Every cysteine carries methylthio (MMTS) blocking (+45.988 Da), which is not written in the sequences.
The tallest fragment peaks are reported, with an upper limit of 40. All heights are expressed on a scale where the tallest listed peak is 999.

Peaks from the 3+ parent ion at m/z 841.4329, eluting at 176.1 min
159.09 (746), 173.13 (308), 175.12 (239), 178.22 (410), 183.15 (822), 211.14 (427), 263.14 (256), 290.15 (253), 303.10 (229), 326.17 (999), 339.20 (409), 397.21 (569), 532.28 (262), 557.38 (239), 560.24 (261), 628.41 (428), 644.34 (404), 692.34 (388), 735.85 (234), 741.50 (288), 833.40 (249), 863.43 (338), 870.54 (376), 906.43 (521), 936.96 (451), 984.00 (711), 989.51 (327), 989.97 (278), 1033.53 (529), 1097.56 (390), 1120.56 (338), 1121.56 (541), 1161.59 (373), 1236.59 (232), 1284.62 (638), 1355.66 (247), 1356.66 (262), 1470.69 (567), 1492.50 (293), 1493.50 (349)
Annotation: 984.00 = y18²⁺, 1033.53 = y19²⁺, 628.41 = y6, 1097.56 = y20²⁺, 870.54 = y8, 1161.59 = y21²⁺, 863.43 = y16²⁺, 173.13 = a2, 741.50 = y7, 175.12 = y1, 557.38 = y5, 1236.59 = b11
Leading candidate: SIQQVLQSQDSPSTMELAVAVLR with a sodium ion in place of a proton (+21.982 Da) (unlocalised)
Posterior probability: 90%
From protein: Proline-, glutamic acid- and leucine-rich protein 1 (Pelp1, Q9DBD5)
Precursor neutral mass: 2521.277 Da

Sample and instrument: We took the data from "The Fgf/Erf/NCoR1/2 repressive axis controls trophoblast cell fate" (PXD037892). This one is from Mus musculus. Sample conditions: strain: TSGFP trophoblast stem cell line; material: trophoblast stem cells; genotype: Tbl1x-3xFlag overexpression; treatment: PD0325901; dose: 3 µM; extract: anti-FLAG co-immunoprecipitation of nuclear extract, on-bead digest; method: Orbitrap Fusion Lumos. The enzyme used for digestion was trypsin. Method used for fragmentation: HCD.